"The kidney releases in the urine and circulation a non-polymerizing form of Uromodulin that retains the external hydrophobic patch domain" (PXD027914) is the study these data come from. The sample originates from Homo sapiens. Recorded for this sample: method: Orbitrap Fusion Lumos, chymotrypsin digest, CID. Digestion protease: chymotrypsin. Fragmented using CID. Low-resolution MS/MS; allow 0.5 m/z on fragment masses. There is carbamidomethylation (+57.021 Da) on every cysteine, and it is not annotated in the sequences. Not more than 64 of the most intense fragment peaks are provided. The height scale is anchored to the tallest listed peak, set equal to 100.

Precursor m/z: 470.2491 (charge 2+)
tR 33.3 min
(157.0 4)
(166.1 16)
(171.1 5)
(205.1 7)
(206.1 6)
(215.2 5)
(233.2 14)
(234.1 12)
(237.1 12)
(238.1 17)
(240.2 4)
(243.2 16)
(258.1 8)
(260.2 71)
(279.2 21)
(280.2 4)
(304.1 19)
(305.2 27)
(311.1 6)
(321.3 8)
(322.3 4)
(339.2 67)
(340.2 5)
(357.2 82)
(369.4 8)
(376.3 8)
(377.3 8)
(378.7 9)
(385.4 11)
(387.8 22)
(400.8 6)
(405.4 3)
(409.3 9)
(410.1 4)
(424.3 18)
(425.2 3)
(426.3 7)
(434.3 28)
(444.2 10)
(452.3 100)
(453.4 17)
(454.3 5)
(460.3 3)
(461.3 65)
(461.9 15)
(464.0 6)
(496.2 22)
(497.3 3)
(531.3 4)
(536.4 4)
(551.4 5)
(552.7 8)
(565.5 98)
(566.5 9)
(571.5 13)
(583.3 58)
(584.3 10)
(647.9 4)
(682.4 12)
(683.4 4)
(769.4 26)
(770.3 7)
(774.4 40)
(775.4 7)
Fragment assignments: y1 166.1, y3 409.3, y4 496.2, y5 583.3, y6 682.4, y7 769.4, y7(2+) 385.4, b2 171.1, b3 258.1, b4 357.2, b5 444.2, b6 531.3, b8 774.4, b8(2+) 387.8, y2-H2O 304.1, y2-NH3 305.2, b4-H2O 339.2, b5-H2O 426.3, prec-H2O(2+) 461.3, y4 isotope 497.3, y5 isotope 584.3, y6 isotope 683.4, y7 isotope 770.3, b8 isotope 775.4
Rank 1: GLSVSSSRF
Est. probability: 98%
Alternative assignments: nothing close
Mods: none
Chemical formula: C40H66N12O14
Theoretical neutral mass: 938.4821 Da
Explained intensity: 47%
Cleavages seen: 6 of 8
Protein: Keratin, type I cytoskeletal 14 (KRT14, P02533)
Location: 49-57
Species: Homo sapiens
Precursor neutral mass: 938.484 Da
Termini: one end was not made by the enzyme
Order not shown by the fragments: G1-L2, S7-R8